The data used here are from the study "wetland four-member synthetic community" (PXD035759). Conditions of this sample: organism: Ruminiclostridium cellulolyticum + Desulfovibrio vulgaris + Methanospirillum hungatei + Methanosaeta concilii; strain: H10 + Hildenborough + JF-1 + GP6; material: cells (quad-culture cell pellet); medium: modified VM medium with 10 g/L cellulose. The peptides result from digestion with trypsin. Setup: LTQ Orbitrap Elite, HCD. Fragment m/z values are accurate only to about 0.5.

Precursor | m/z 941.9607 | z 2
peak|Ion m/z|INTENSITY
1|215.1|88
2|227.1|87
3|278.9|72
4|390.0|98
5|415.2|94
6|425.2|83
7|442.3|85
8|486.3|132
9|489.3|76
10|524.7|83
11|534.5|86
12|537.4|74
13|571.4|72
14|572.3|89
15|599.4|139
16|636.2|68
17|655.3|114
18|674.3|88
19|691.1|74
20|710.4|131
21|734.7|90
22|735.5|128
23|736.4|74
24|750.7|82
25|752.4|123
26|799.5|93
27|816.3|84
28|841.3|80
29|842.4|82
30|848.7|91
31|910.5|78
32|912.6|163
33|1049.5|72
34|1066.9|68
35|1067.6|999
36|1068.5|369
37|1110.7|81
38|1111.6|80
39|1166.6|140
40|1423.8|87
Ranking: {"TLLNM[+15.9949]QVPAGNELAGMAH": "99%"}
Molecular formula: C79H131N23O26S2
Theoretical neutral mass: 1881.9077 Da
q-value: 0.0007
From protein: Glucanase (Ccel_0732, B8I7V4)
Position in protein: 439-456
Peptide ends: one end was not made by the enzyme
Annotation: 227.1 is y2; 415.2 is y4; 486.3 is y5; 599.4 is y6; 842.4 is y8; 1067.6 is y11; 534.5 is y11++; 1166.6 is y12; 215.1 is b2; 442.3 is b4; 816.3 is b7; 710.4 is y7-H2O; 1049.5 is y11-H2O; 425.2 is b4-NH3; 571.4 is b5-H2O; 572.3 is b5-NH3; 799.5 is b7-NH3; 1068.5 is y11 13C